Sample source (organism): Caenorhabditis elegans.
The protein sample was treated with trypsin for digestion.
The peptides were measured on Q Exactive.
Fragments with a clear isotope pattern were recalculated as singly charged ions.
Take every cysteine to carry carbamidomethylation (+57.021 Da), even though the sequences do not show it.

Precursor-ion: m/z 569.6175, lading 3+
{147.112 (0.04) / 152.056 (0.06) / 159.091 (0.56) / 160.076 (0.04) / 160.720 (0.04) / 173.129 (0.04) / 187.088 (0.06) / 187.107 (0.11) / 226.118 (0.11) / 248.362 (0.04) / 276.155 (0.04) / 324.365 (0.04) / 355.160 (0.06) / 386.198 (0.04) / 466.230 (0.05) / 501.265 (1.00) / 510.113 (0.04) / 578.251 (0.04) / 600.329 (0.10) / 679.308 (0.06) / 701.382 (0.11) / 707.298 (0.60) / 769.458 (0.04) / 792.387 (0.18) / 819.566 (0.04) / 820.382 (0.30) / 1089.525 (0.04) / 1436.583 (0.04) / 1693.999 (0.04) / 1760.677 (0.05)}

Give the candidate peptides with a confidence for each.
RYEEELWTVPQEK (0.99)

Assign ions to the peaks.
y1	147.112
y2	276.155
y4	501.265
y5	600.329
y6	701.382
b4	578.251
b5	707.298
b6	820.382
a5	679.308
a6	792.387
int PQ	226.118
int PQE	355.160
immonium W	159.091